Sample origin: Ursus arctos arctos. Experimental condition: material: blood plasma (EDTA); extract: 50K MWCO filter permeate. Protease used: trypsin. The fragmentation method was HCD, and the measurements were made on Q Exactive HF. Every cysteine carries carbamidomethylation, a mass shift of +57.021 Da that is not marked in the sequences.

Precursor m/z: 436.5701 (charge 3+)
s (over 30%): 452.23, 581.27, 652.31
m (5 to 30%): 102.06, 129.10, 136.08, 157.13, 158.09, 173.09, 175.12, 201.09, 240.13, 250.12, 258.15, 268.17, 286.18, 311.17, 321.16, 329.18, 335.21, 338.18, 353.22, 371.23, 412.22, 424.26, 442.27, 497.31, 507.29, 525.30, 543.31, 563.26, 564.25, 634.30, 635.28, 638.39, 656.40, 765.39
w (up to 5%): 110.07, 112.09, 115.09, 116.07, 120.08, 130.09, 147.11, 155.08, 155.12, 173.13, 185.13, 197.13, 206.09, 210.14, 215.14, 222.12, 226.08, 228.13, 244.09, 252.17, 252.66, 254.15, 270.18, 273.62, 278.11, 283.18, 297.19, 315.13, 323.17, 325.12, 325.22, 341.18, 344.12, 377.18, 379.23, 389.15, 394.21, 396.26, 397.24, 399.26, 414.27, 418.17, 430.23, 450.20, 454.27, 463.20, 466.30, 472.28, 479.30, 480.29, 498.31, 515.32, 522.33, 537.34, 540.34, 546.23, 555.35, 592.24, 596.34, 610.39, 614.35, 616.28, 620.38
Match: EKLTALAENYR 99%
Modified residues: none | Elemental formula: C57H94N16O19 | Share of listed intensity explained: 73% | Bond coverage: 9 of 10 | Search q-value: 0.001 | Precursor neutral mass: 1306.688 Da | Order not shown by the fragments: E1-K2
Peak identities: 102.06 a1, 112.09 imm(R-17), 136.08 imm(Y), 155.08 int. TA-18, 157.13 int. AL-28, 158.09 y1-17, 173.09 int. TA, 175.12 y1, 185.13 int. AL, 197.13 int. LT-18, 201.09 int. AE, 215.14 int. LT, 226.08 int. EN-18, 240.13 b2-18, 244.09 int. EN, 250.12 int. NY-28, 258.15 b2, 268.17 int. LTA-18, 278.11 int. NY, 286.18 int. LTA, 315.13 int. AEN, 321.16 y2-17, 338.18 y2, 353.22 b3-18, 371.23 b3, 399.26 int. LTAL, 414.27 int. KLTA, 452.23 y3, 454.27 b4-18, 472.28 b4, 515.32 a5, 525.30 b5-18, 543.31 b5, 563.26 y4-18, 564.25 y4-17, 581.27 y4, 634.30 y5-18, 635.28 y5-17, 638.39 b6-18, 652.31 y5, 656.40 b6, 765.39 y6